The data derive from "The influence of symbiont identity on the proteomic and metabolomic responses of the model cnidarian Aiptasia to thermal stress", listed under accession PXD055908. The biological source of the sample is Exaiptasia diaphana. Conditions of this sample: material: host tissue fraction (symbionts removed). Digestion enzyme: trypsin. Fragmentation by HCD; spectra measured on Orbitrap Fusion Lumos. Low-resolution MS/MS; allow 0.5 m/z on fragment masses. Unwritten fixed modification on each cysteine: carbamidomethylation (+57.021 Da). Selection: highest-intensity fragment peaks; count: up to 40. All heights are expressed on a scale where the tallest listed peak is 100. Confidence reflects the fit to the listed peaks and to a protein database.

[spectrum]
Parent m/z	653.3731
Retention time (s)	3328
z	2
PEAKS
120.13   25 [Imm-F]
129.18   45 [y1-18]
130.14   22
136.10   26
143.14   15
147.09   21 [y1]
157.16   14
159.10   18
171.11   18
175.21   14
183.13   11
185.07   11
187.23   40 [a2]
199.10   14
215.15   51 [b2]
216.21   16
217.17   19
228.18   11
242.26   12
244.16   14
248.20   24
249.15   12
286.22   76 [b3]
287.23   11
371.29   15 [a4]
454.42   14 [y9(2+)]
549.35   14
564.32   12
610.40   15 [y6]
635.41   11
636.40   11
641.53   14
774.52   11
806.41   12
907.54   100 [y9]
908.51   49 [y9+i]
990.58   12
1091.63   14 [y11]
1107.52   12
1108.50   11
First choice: TLAIPSIGTGTFK, probability 0.90
Mods: none
Molecular formula: C60H100N14O18
Theoretical neutral mass: 1304.7340 Da
Share of listed intensity explained: 53%
Cleavages seen: 5 of 12
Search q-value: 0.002
Source protein: Macro domain-containing protein (A0A913XVY8)
Residues: 305-317
Observed mass: 1304.732 Da
Order not fixed by the main ion series: T1-L2, P5-I7, G8-F12